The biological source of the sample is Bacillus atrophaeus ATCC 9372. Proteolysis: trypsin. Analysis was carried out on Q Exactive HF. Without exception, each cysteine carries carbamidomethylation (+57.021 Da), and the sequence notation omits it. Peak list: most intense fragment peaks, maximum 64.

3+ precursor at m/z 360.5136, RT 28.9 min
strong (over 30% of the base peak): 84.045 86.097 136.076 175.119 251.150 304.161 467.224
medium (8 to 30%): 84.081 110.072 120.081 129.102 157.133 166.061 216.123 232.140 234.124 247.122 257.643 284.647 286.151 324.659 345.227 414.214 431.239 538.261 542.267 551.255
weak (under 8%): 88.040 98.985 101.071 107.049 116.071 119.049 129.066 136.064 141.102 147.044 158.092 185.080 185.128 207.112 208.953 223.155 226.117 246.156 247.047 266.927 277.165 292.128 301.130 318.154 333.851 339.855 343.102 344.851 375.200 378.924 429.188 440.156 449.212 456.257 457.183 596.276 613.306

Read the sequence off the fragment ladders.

Neutral mass 1078.519 Da (precursor m/z 360.5136, 3+).

y series from the C-terminal end, starting value H2O + H+ (19.018):
y1 175.119: +156.101 = R
y2 304.161: +129.042 = E
y3 467.224: +163.063 = Y
y4 538.261: +71.037 = A
MH+ minus the last y ion: 541.27 = residues left unassigned

The b series is read from the N-terminus and starts from a proton (1.007):
b2 251.150: +250.143 = a mass that would fit H + L/I
b3 414.214: +163.064 = Y
b4 542.267: +128.053 = Q
b5 613.306: +71.039 = A
Delta mass, final b ion to full peptide (MH+ minus water): 448.21 = residues left unassigned

The steps fix {250.143}YQAYER, where a mass stands for residues that they leave open.

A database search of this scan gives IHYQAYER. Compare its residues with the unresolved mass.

IH accounts for the 250.143 gap (calc. 250.143).
Total: 1078.520 Da calculated, 1078.519 Da from the precursor.

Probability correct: 99%
Interpreted peaks:
175.119 → y1
304.161 → y2
467.224 → y3
538.261 → y4
251.150 → b2
414.214 → b3
542.267 → b4
613.306 → b5
158.092 → y1-17
286.151 → y2-18
449.212 → y3-18
324.659 → y5-18^2
596.276 → b5-17
223.155 → a2
292.128 → internal YQ
301.130 → internal HY
429.188 → internal HYQ
84.045 → imm. E-18
86.097 → imm. L/I
101.071 → imm. Q
110.072 → imm. H
136.076 → imm. Y